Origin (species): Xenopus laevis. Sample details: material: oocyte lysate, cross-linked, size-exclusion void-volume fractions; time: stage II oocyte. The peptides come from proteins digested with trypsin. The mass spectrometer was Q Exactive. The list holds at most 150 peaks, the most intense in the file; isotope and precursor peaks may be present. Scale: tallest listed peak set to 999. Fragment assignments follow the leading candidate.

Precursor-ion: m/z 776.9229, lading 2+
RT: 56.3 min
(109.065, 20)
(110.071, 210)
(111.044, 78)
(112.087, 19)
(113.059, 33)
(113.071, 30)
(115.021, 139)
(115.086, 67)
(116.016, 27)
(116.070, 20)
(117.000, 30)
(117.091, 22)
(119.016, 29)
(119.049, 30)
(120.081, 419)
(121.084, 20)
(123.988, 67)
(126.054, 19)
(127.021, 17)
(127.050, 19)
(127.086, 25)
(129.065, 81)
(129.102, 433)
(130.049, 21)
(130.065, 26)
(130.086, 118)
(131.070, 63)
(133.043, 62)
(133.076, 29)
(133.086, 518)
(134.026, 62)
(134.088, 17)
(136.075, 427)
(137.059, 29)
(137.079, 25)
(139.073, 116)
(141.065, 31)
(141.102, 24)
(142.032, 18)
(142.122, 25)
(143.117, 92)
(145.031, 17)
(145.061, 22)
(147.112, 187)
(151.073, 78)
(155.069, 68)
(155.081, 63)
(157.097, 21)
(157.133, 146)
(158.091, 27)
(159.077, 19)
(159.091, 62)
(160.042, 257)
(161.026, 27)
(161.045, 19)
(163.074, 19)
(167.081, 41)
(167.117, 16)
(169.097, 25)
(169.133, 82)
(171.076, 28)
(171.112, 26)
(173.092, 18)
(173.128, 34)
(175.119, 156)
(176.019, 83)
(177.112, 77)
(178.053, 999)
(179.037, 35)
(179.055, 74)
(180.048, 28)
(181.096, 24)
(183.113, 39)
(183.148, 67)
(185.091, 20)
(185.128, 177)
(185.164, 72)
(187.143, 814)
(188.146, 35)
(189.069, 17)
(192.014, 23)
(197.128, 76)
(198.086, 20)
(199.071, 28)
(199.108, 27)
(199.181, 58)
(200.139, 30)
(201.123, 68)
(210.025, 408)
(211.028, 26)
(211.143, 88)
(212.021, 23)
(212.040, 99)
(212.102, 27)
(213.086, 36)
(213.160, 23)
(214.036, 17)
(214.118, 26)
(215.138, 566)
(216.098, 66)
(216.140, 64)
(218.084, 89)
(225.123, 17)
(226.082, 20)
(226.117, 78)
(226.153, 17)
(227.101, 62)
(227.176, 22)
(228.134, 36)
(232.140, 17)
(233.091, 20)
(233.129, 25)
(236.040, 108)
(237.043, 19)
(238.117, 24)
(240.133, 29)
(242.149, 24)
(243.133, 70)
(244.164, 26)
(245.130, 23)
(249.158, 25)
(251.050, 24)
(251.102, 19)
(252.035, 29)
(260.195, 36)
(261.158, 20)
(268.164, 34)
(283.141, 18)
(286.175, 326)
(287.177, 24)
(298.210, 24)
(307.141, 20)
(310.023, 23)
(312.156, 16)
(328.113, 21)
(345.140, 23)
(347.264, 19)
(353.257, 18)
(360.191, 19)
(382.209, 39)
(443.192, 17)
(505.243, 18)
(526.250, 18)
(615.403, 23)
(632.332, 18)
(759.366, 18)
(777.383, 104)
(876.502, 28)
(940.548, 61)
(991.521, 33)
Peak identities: 187.143 [a2] | 215.138 [b2] | 129.102 [y1-H2O] | 136.075 [Imm-Y] | 286.175 [b3] | 147.112 [y1] | 130.086 [y1-NH3] | 197.128 [b2-H2O] | 216.140 [b2 M+1] | 260.195 [y2] | 188.146 [a2 M+1] | 268.164 [b3-H2O] | 991.521 [y9] | 876.502 [y8] | 137.079 [Imm-Y M+1] | 287.177 [b3 M+1] | 298.210 [int. IAL] | 615.403 [y5]
Leading candidate: TIALYDSSSLELIK 0.95
Calculated monoisotopic mass: 1551.8396 Da
Error: -5.4 ppm
Share of listed intensity explained: 29%
Cleavages seen: 7 of 13
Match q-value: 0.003
Stretches of unproven order: T1-I2, L4-Y5, L10-L12